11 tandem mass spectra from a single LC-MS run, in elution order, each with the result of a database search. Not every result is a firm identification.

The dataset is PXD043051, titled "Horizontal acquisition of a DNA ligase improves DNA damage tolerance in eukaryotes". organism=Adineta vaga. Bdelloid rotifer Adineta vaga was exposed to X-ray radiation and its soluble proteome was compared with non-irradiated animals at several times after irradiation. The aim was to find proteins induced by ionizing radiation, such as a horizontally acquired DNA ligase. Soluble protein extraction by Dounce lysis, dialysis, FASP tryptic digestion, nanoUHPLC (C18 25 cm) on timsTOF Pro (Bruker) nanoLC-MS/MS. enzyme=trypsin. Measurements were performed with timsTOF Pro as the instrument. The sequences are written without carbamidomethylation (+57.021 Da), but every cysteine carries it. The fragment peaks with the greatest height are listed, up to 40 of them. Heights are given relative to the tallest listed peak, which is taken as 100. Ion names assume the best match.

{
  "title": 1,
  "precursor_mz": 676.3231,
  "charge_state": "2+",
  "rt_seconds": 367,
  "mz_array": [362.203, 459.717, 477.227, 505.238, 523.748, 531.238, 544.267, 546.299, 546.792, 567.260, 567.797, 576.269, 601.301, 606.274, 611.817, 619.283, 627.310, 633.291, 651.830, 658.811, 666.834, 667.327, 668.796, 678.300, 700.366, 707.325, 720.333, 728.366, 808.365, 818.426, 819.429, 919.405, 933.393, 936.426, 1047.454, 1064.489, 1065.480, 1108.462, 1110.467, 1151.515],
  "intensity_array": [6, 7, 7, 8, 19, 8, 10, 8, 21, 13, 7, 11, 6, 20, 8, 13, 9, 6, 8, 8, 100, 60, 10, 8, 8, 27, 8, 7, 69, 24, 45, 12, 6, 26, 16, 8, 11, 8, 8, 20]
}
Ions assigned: none made
Rank 1: not identified

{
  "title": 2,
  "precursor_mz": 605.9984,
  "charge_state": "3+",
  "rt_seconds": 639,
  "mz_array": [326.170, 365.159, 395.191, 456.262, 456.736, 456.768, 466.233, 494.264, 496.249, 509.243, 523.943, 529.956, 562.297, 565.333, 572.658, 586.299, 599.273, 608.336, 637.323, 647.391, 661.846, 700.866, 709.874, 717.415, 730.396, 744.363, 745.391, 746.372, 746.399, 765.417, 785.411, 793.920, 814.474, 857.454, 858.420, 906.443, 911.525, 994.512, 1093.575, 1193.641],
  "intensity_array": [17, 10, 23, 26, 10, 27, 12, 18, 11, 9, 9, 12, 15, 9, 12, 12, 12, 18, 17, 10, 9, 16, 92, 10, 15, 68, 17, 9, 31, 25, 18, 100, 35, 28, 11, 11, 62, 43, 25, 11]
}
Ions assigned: y7 744.36, y8 +I 857.45, y9 +H 994.51, y10 +V 1093.58, y13^2 +PEV 709.87, y14^2 +A 745.39, y15^2 +P 793.92, y13-H2O^2 700.87, y15-NH3^2 785.41, int. PEV 326.17, int. PAPE 395.19, int. PAPEV 494.26, int. PEVVH 562.30
Rank 1: TKPAPEVVHITNGHSTK (prob. 0.90)

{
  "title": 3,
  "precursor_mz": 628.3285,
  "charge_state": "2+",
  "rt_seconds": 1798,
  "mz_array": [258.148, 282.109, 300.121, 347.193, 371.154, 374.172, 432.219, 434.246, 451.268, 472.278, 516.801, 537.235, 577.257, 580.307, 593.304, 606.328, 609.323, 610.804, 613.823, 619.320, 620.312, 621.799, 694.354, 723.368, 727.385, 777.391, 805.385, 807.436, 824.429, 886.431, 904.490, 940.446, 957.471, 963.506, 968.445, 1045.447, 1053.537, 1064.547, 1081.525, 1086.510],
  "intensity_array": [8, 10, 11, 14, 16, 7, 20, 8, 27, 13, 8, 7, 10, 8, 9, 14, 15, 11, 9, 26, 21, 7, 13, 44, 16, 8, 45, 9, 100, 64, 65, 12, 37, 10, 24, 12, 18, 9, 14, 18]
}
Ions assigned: y3 +YLR 451.27, y4 +E 580.31, y5 +F 727.39, y6 +P 824.43, b4 432.22, b7 +PFE 805.39, b8 +Y 968.45, b9 +L 1081.53, y3-NH3 434.25, y7-NH3 963.51, y8-NH3 1064.55, a7 777.39, a8 940.45, a9 1053.54, parent-H2O^2 619.32, int. PFE 374.17, int. PFEY 537.24
Rank 1: SSTRPFEYLR (prob. 0.98)

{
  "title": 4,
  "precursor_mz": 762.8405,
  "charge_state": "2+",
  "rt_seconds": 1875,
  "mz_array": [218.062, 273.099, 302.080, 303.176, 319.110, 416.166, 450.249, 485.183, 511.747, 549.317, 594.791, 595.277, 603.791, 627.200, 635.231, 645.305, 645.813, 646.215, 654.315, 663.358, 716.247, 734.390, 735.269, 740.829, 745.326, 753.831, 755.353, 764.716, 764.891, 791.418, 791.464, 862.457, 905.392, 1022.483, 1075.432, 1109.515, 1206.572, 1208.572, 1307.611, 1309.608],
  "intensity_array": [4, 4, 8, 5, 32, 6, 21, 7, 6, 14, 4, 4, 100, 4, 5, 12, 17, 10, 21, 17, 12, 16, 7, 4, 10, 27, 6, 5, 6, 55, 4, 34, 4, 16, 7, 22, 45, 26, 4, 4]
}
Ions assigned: none made
Rank 1: no peptide assigned

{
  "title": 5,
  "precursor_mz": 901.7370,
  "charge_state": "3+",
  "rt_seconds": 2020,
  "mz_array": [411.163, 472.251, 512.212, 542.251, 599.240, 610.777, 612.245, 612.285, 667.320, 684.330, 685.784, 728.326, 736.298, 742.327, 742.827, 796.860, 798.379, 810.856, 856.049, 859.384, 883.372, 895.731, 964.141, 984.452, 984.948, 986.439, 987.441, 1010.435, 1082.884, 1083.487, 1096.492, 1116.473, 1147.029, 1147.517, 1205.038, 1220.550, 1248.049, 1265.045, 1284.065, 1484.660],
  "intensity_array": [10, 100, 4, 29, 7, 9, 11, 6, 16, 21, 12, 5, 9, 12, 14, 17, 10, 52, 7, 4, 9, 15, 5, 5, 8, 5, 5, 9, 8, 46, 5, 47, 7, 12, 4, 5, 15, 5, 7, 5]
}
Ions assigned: y4 472.25, y6 +PD 684.33, y7 +N 798.38, y9 +GM 986.44, y10 +P 1083.49, y10^2 542.25, y11 +H 1220.55, y11^2 610.78, y12^2 +L 667.32, b15^2 859.38, b18^2 +GMN 1010.44, b20^2 +PD 1116.47, b23^2 +PAE 1265.05, parent-H2O^3 895.73, int. PGMNPD 612.25, y9 isotope 987.44
Rank 1: HVSDPSQFSQEQLHPGMNPDPAER (prob. 0.90)

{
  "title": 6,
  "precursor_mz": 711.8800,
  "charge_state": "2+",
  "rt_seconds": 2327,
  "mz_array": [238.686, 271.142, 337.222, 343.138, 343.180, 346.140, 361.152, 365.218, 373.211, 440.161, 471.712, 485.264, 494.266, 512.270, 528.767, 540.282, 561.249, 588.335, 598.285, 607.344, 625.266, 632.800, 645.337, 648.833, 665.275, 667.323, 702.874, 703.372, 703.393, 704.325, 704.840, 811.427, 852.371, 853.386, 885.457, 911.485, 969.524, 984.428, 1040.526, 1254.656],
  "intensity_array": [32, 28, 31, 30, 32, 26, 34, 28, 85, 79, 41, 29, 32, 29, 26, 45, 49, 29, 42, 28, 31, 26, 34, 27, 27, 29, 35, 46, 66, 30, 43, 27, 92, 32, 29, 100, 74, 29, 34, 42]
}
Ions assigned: none made
Rank 1: unassigned

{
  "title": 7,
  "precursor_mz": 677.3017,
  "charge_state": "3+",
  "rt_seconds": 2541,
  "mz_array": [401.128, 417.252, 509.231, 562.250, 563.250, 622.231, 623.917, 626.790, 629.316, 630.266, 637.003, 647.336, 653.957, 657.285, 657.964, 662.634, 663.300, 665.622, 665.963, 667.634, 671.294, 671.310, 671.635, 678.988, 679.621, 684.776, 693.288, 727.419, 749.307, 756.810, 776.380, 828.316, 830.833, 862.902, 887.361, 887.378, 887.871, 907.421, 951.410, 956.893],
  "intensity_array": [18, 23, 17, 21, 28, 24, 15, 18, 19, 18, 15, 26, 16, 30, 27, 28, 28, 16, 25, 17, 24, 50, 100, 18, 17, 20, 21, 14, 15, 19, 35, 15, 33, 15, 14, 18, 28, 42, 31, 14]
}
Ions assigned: none made
Rank 1: unassigned

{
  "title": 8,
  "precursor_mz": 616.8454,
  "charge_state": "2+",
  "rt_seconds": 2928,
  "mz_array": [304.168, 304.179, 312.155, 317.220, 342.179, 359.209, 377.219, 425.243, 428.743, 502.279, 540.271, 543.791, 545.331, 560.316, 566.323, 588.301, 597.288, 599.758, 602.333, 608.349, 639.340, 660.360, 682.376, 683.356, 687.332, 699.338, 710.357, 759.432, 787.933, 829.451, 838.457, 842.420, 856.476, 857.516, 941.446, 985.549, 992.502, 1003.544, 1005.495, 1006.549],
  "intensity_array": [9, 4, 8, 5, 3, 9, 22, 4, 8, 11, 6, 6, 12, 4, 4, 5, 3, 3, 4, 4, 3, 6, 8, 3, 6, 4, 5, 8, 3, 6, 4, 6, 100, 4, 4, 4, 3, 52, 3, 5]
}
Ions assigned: none made
Rank 1: unidentified

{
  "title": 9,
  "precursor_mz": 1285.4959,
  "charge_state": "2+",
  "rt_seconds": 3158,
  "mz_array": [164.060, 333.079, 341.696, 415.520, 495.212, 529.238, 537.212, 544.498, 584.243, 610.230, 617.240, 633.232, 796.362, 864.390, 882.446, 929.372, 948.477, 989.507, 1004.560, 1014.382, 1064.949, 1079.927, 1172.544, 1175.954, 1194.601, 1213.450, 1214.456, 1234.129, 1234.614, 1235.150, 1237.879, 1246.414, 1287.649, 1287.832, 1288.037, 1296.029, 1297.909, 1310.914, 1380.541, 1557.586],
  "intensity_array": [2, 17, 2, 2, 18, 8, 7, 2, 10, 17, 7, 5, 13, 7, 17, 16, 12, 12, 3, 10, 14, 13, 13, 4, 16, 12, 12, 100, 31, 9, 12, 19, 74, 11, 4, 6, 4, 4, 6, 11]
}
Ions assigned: none made
Rank 1: none found

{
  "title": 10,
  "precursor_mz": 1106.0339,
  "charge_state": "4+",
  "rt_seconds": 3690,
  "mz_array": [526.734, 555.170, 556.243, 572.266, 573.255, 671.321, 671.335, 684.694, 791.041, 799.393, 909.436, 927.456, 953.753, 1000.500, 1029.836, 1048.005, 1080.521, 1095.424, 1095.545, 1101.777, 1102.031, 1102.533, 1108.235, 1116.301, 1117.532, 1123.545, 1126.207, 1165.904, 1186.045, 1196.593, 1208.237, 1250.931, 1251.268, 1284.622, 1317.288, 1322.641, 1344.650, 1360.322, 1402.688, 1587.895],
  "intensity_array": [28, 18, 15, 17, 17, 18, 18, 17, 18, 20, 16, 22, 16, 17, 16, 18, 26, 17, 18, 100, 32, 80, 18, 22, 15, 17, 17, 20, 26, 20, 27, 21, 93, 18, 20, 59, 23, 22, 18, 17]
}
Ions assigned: none made
Rank 1: none found

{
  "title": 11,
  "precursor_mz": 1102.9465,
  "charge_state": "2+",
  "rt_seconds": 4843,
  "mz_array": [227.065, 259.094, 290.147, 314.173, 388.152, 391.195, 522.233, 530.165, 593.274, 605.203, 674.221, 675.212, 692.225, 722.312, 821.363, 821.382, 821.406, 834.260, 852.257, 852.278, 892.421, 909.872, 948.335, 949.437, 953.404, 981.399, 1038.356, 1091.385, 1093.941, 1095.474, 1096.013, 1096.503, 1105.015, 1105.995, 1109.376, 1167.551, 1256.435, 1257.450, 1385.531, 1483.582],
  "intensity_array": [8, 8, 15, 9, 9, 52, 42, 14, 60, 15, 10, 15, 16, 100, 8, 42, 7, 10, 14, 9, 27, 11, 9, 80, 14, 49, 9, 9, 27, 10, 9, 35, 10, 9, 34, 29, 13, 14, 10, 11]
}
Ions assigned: none made
Rank 1: no reliable match